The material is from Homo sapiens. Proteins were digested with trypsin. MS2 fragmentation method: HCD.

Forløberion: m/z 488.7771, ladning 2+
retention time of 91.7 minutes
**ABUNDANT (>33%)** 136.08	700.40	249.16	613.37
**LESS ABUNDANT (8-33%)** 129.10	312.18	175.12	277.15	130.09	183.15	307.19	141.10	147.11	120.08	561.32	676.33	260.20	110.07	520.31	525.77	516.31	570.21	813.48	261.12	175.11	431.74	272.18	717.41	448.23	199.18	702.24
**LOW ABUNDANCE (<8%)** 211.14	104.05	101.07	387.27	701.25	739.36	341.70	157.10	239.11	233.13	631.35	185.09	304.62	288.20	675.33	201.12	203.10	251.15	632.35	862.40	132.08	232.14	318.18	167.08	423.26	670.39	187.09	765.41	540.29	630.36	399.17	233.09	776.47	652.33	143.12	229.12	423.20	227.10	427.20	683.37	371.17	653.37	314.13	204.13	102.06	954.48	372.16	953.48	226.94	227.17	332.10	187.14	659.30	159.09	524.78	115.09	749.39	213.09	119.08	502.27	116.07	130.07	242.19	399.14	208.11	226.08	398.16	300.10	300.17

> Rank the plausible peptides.
YLSPEVLR
How sure: 0.99

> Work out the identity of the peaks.
y1 = 175.12, y2 = 288.20, y3 = 387.27, y4 = 516.31, y5 = 613.37, y5++ = 307.19, y6 = 700.40, y7 = 813.48, b2 = 277.15, y6-NH3 = 683.37, y6-H2O++ = 341.70, a2 = 249.16, internal-SP-CO = 157.10, internal-SP-H2O = 167.08, internal-SP = 185.09, internal-LS = 201.12, internal-PE = 227.10, internal-EV = 229.12, internal-SPE = 314.13, immonium E = 102.06, immonium Y = 136.08

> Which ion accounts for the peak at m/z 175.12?
m/z 175.12 is y1: the last residue (R), charge 1+.